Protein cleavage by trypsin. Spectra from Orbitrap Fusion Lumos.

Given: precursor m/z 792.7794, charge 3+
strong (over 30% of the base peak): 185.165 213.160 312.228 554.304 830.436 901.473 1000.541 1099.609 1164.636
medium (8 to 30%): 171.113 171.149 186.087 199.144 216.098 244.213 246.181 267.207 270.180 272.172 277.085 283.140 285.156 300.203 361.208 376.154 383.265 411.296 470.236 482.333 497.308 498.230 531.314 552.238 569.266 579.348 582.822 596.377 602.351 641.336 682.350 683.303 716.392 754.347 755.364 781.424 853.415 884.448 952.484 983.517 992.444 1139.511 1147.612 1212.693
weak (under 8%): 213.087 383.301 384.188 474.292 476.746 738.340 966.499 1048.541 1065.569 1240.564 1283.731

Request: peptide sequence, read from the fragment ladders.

Precursor (3+) at m/z 792.7794: neutral mass 2375.316 Da.

y ions: C-terminus first, starting mass water plus a proton (19.018):
y2 246.181: +227.163 = a gap that fits K + V (order open)
y3 361.208: +115.027 = D
y4 474.292: +113.084 = L/I
y5 531.314: +57.022 = G
y6 602.351: +71.037 = A
y7 716.392: +114.041 = N
y8 830.436: +114.044 = N
y9 901.473: +71.037 = A
y10 1000.541: +99.068 = V
y11 1099.609: +99.068 = V
y12 1212.693: +113.084 = L/I
y13 1283.731: +71.038 = A
Step from the last y ion to MH+: 1092.59 = a stretch that the mass alone does not identify

Beginning at a proton (1.007), read the b ions from the N-terminus:
b2 213.160: +212.153 = a gap that fits L/I + V (order open)
b3 312.228: +99.068 = V
b4 411.296: +99.068 = V
b5 482.333: +71.037 = A
b6 596.377: +114.044 = N
b 1164.636: +568.259 = a stretch that the mass alone does not identify

Between the cleavages of b 596.377 and y 1283.731, by the precursor mass: 497.22 = a stretch that the mass alone does not identify

Sequence with mass gaps: {212.153}VVAN{497.22}ALVVANNAGLD{227.163}. L stands for leucine or isoleucine, which have the same mass.

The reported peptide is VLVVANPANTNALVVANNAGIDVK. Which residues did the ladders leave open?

VL weighs 212.152, for the gap of 212.153.
PANTN weighs 497.223, for the gap of 497.22.
VK weighs 227.163, for the gap of 227.163.
Total: 2375.317 Da calculated, 2375.316 Da from the precursor.

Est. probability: 99%
Peaks accounted for:
| m/z | ion |
|---|---|
| 171.11 | int. VA |
| 171.15 | int. VV-CO |
| 185.17 | a2+ |
| 186.09 | int. AN |
| 199.14 | int. VV |
| 213.16 | b2+ |
| 216.10 | int. NT |
| 246.18 | y2+ |
| 270.18 | int. VVA |
| 283.14 | int. ANP |
| 285.16 | int. VAN |
| 312.23 | b3+ |
| 361.21 | y3+ |
| 383.27 | int. LVVA |
| 383.30 | a4+ |
| 384.19 | int. PANT |
| 411.30 | b4+ |
| 474.29 | y4+ |
| 482.33 | b5+ |
| 498.23 | int. PANTN |
| 531.31 | y5+ |
| 569.27 | int. PANTNA |
| 579.35 | b6-NH3+ |
| 596.38 | b6+ |
| 602.35 | y6+ |
| 716.39 | y7+ |
| 830.44 | y8+ |
| 884.45 | y9-NH3+ |
| 901.47 | y9+ |
| 983.52 | y20++ |
| 1000.54 | y10+ |
| 1099.61 | y11+ |
| 1147.61 | b12-NH3+ |
| 1164.64 | b12+ |
| 1212.69 | y12+ |
| 1283.73 | y13+ |